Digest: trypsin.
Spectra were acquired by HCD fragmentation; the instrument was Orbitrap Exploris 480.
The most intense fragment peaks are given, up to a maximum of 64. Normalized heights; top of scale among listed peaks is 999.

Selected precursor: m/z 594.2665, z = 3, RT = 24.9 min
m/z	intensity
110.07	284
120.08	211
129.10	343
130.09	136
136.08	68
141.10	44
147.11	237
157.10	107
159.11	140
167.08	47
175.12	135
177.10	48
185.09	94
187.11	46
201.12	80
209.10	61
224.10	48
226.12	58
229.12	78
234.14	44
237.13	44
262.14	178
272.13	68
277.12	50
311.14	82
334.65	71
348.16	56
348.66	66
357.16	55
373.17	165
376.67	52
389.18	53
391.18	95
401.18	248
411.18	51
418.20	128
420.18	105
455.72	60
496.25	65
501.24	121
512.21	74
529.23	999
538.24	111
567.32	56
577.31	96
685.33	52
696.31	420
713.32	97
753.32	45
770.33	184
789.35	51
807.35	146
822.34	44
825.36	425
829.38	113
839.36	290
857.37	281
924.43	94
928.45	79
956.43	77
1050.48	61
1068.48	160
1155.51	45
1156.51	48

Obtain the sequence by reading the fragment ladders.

A neutral mass of 1779.778 Da follows from the precursor at m/z 594.2665 with charge 3+.

y ladder from the C-terminus, baseline water + proton = 19.018:
y1 147.11: +128.09 = K
y2 262.14: +115.03 = D
y3 391.18: +129.04 = E
y4 538.24: +147.06 = F
y6 696.31: +158.07 = a gap consistent with A + S, or G + T
y7 825.36: +129.05 = E
y8 924.43: +99.07 = V
y10 1068.48: +144.05 = a gap consistent with G + S
y11 1155.51: +87.03 = S
MH+ exceeds the last y ion by 625.27, corresponding to an unassigned stretch

b ladder (N-terminus first), start = proton (1.007):
b2 272.13: +271.12 = a gap consistent with D + R
b3 401.18: +129.05 = E
b4 529.23: +128.05 = Q
b6 713.32: +184.09 = a gap consistent with P + S
b7 770.33: +57.01 = G
b8 857.37: +87.04 = S
b9 956.43: +99.06 = V

Given the precursor mass, the b ion at 529.23 and the y ion at 1155.51 break bonds that are 97.05 apart: P

Sequence with mass gaps: [271.12 Da]EQPSGSVE[158.07 Da]FEDK.

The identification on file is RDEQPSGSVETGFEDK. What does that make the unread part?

271.12 = RD (calculated 271.128)
158.07 = TG (calculated 158.069)
Whole peptide: calculated 1779.791 Da, measured 1779.778.

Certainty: high
Explained peaks:
ion	m/z
y1	147.11
y2	262.14
y3	391.18
y4	538.24
y6	696.31
y6 2+	348.66
y7	825.36
y8	924.43
y10	1068.48
y11	1155.51
b2	272.13
b3	401.18
b4	529.23
b6	713.32
b6 2+	357.16
b7	770.33
b8	857.37
b9	956.43
y1-H2O	129.10
y1-NH3	130.09
y3-H2O	373.17
y7-H2O	807.35
y10-H2O	1050.48
b4-NH3	512.21
b6-H2O 2+	348.16
b7-NH3	753.32
b7-H2O 2+	376.67
b8-H2O	839.36
b8-H2O 2+	420.18
a4	501.24
a6	685.33
a9	928.45
PS-CO internal	157.10
SV-CO internal	159.11
PS-H2O internal	167.08
PS internal	185.09
SV internal	187.11
VE-CO internal	201.12
QP internal	226.12
VE internal	229.12
imm(F)	120.08
y11 M+1	1156.51